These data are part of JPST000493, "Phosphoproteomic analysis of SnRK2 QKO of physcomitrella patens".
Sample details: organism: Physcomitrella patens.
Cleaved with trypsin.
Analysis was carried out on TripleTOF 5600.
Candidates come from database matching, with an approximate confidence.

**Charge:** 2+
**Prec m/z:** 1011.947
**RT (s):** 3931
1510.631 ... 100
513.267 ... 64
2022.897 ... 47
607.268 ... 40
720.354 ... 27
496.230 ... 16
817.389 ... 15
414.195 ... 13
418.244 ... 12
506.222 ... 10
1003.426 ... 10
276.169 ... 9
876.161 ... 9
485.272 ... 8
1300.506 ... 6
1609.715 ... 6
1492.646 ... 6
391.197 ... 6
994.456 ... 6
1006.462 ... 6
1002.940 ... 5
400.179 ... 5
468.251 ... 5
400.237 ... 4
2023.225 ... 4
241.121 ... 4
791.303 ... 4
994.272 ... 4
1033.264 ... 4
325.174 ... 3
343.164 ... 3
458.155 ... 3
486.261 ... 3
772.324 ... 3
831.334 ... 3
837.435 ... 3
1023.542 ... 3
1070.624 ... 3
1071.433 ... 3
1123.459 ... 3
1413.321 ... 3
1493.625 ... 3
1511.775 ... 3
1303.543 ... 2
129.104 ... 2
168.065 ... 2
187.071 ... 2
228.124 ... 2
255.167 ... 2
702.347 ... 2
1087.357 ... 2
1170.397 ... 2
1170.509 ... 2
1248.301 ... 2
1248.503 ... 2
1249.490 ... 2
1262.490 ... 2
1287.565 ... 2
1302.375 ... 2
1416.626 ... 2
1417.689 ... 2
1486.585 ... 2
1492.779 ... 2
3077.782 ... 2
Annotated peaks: 276.169 y2 | 391.197 y3 | 506.222 y4 | 607.268 y5 | 720.354 y6 | 1071.433 y9 | 1300.506 y11 | 1510.631 y13 | 1609.715 y14 | 187.071 b2 | 414.195 b4 | 513.267 b5 | 837.435 b8 | 1303.543 b12 | 1416.626 b13 | 702.347 y6-H2O | 1492.646 y13-H2O | 1493.625 y13-NH3 | 485.272 a5 | 1002.940 precursor-H2O 2+ | 1003.426 precursor-NH3 2+ | 2022.897 precursor | 343.164 int DLN
Ranking:
1. ADLNVPLNDAC[Trioxidation]EITDDTR | 85%
2. another sequence or form | 15%
Modified residues: trioxidation on C11 | Theoretical neutral mass: 2021.8848 Da | Share of listed intensity explained: 71% | Bond coverage: 11 of 17 | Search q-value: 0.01 | Order not fixed by the main ion series: A1-D2, L3-N4, P6-L7, A10-E12, T17-R18